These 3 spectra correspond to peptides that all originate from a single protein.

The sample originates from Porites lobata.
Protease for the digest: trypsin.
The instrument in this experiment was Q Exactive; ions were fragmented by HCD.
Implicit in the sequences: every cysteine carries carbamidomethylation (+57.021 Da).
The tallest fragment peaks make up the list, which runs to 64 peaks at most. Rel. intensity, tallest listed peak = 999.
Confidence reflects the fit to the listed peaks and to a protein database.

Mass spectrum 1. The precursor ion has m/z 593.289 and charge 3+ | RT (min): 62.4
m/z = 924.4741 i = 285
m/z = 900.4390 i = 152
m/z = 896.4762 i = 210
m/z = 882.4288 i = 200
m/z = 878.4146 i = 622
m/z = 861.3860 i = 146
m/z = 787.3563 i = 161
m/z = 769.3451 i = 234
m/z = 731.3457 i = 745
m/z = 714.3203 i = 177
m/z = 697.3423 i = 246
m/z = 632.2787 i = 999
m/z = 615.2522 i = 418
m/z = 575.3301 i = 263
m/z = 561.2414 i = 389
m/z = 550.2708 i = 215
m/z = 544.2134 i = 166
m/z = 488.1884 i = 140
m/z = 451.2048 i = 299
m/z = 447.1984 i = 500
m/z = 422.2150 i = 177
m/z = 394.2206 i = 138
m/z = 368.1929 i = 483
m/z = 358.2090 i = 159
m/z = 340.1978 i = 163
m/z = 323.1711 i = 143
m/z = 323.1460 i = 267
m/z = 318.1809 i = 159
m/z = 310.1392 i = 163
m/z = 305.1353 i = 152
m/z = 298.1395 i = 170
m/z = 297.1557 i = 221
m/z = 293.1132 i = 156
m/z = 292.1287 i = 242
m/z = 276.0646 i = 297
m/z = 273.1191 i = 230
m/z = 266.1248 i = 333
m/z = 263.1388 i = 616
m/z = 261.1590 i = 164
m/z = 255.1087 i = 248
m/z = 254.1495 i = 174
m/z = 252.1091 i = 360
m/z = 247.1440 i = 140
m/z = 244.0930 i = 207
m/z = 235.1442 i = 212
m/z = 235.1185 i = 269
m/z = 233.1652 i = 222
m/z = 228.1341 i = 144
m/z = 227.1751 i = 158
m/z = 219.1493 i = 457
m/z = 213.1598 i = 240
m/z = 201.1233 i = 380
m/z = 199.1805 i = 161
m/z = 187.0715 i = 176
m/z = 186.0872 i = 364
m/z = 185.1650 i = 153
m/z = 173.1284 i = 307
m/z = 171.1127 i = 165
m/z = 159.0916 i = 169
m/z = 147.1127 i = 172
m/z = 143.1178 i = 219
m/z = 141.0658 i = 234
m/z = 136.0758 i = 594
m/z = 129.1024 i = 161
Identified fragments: 310.1392 [y2], 447.1984 [y3], 561.2414 [y4], 632.2787 [y5], 731.3457 [y6], 878.4146 [y7], 186.0872 [b3], 273.1191 [b4], 787.3563 [b10], 900.4390 [b11], 292.1287 [y2-H2O], 293.1132 [y2-NH3], 544.2134 [y4-NH3], 615.2522 [y5-NH3], 714.3203 [y6-NH3], 861.3860 [y7-NH3], 255.1087 [b4-H2O], 368.1929 [b5-H2O], 769.3451 [b10-H2O], 882.4288 [b11-H2O], 143.1178 [int. VA-CO], 171.1127 [int. VA], 173.1284 [int. SL-CO], 187.0715 [int. GE], 201.1233 [int. SL], 219.1493 [int. FV-CO], 233.1652 [int. LF-CO], 244.0930 [int. GGE], 247.1440 [int. FV], 252.1091 [int. NH], 261.1590 [int. LF], 266.1248 [int. HQ], 318.1809 [int. FVA], 323.1460 [int. ANH], 422.2150 [int. VANH], 451.2048 [int. ANHQ], 136.0758 [immonium Y]
Candidate peptides:
1. GGASLAGGESLFVANHQY (99%)

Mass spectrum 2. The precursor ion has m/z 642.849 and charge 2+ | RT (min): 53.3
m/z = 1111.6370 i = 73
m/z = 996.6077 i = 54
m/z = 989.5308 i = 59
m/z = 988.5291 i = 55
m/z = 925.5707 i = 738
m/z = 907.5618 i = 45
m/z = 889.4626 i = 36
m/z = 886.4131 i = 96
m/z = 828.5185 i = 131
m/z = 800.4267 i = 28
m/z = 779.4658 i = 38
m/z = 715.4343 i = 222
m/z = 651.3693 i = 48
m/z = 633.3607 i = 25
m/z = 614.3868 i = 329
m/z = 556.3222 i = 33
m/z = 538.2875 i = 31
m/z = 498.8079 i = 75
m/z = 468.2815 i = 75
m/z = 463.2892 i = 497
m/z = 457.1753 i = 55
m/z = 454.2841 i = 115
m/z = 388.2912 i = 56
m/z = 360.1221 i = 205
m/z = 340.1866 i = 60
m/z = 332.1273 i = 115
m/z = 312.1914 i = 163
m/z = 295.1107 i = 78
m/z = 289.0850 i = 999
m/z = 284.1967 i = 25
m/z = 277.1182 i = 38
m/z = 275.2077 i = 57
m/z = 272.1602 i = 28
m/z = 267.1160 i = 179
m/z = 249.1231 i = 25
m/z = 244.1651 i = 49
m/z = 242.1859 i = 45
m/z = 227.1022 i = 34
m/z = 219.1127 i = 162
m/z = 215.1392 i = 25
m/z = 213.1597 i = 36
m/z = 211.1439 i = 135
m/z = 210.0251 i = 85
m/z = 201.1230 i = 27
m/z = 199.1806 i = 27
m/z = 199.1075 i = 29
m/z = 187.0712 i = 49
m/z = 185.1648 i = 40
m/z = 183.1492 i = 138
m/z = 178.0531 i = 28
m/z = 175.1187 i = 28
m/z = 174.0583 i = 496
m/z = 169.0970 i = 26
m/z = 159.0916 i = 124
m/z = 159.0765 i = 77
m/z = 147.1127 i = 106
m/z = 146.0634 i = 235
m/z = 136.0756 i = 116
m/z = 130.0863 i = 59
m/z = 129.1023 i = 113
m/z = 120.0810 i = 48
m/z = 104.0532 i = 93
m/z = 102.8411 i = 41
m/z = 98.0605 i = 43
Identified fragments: 147.1127 [y1], 275.2077 [y2], 388.2912 [y3], 614.3868 [y5], 715.4343 [y6], 828.5185 [y7], 925.5707 [y8], 463.2892 [y8++], 996.6077 [y9], 498.8079 [y9++], 1111.6370 [y10], 556.3222 [y10++], 174.0583 [b1], 289.0850 [b2], 360.1221 [b3], 457.1753 [b4], 129.1023 [y1-H2O], 130.0863 [y1-NH3], 907.5618 [y8-H2O], 454.2841 [y8-H2O++], 146.0634 [a1], 332.1273 [a3], 159.0765 [int. DA-CO], 169.0970 [int. AP], 183.1492 [int. PL-CO], 187.0712 [int. DA], 199.1075 [int. TP], 211.1439 [int. PL], 215.1392 [int. LT], 227.1022 [int. PE], 242.1859 [int. LK], 312.1914 [int. PLT], 340.1866 [int. PEL], 468.2815 [int. PELK], 538.2875 [int. PLTPE], 651.3693 [int. PLTPEL], 104.0532 [immonium M]
Candidate peptides:
1. (ac)-MDAPLTPELKK (99%)

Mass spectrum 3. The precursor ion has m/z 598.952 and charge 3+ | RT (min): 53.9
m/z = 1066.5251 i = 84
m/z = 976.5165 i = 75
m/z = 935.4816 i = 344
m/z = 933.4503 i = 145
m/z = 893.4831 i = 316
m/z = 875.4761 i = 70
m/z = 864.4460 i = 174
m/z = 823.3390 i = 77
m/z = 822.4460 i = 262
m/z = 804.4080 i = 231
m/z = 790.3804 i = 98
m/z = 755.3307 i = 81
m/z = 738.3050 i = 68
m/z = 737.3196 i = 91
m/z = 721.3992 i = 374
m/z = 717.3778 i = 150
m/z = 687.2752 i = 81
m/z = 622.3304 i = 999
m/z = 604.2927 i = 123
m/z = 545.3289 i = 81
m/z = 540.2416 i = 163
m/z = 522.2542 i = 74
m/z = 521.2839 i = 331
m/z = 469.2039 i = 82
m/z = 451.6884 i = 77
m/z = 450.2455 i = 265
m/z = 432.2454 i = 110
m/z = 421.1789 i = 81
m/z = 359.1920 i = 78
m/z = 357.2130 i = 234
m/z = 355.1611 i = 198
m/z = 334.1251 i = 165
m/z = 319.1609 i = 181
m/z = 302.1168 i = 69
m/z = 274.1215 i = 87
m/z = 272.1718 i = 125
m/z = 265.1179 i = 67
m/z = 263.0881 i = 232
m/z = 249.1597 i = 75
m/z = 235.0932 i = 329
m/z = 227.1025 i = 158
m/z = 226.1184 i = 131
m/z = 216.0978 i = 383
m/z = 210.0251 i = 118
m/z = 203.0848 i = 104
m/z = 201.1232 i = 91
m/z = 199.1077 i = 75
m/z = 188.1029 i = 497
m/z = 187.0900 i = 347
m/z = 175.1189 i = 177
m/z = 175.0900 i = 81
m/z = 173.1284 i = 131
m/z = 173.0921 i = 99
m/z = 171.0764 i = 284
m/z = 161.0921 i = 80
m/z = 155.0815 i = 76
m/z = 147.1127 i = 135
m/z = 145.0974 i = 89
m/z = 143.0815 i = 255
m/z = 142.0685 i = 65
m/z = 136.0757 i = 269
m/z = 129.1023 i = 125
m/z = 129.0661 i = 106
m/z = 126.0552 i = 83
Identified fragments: 175.1189 [y1], 450.2455 [y3], 521.2839 [y4], 622.3304 [y5], 721.3992 [y6], 822.4460 [y7], 893.4831 [y8], 790.3804 [y14++], 216.0978 [b2], 755.3307 [b7], 875.4761 [y8-H2O], 976.5165 [y9-CH4SO], 604.2927 [y11-H2O++], 737.3196 [b7-H2O], 738.3050 [b7-NH3], 188.1029 [a2], 355.1611 [int. PEQ], 469.2039 [int. PEQN], 540.2416 [int. PEQNA], 687.2752 [int. PEQNAM(ox)]
Candidate peptides:
1. NTPEQNAM(ox)ATVTAFQR (99%)

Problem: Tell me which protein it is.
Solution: Fructose-bisphosphate aldolase (PLOB_00017641, A0ABN8NH48).

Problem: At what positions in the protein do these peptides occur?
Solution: MDAPLTPELKK (1-11), NTPEQNAMATVTAFQR (241-256), GGASLAGGESLFVANHQY (342-359).

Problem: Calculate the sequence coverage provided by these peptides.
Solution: 45 of its 359 residues (13%).